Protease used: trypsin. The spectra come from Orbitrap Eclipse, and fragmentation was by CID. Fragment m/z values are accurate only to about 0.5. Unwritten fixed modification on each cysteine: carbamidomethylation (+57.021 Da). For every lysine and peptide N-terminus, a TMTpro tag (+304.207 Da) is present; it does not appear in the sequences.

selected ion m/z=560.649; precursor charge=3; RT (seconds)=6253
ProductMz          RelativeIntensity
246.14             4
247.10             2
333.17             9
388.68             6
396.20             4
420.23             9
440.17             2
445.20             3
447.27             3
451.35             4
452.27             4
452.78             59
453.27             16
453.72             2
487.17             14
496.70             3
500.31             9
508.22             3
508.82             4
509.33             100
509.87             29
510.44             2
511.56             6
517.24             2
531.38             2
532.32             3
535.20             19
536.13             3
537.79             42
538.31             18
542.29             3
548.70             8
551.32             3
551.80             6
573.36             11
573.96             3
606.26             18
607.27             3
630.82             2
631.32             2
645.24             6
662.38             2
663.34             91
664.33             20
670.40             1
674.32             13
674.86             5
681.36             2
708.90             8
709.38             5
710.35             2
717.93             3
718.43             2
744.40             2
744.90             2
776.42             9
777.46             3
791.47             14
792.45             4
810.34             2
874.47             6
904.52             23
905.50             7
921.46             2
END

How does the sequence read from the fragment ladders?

The neutral mass calculated from the precursor m/z 560.649 and charge 3+ is 1678.925 Da.

y-ion series, C-terminus onward, starting at 19.018 (water plus a proton):
y2 246.14: +227.12 = a gap, perhaps A + R, or L/I + N, or Q + V
y3 333.17: +87.03 = S
y4 420.23: +87.06 = S
y5 535.20: +114.97 = D
y6 606.26: +71.06 = A
y7 663.34: +57.08 = G
y8 776.42: +113.08 = L/I
From the last y ion up to MH+: 903.51 = an open gap

The b ions, taken from the N-terminus, build up from a proton (1.007):
b2 531.38: +530.37 = a gap, perhaps E + P, or L/I + L/I, after taking off the terminal +304.21
b3 662.38: +131.00 = M
b4 791.47: +129.09 = E
b5 904.52: +113.05 = L/I

Reading, N- to C-terminus: <gap 530.37>MELLGADSS<gap 227.12> (unresolved stretches are given as masses). L = Leu or Ile.

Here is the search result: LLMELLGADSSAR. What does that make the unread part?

530.37: [TMTpro]-LL, 530.375 by calculation
227.12: AR, 227.138 by calculation
Calculated mass 1678.925 Da; observed 1678.925 Da.

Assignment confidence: 99%
Identified fragments: y2 (246.14) | y3 (333.17) | y8^2 (388.68) | y4 (420.23) | y9^2 (445.20) | b5^2 (452.78) | b6-H2O^2 (500.31) | b6^2 (509.33) | y10^2 (509.87) | y5-H2O (517.24) | b2 (531.38) | y5 (535.20) | y5 isotope (536.13) | b7^2 (537.79) | b8^2 (573.36) | y6 (606.26) | y6 isotope (607.27) | b9^2 (630.82) | y7-H2O (645.24) | b3 (662.38) | y7 (663.34) | y7 isotope (664.33) | b10^2 (674.32) | b11-H2O^2 (708.90) | b11^2 (717.93) | y8 (776.42) | y8 isotope (777.46) | b4 (791.47) | b4 isotope (792.45) | b5 (904.52) | b5 isotope (905.50)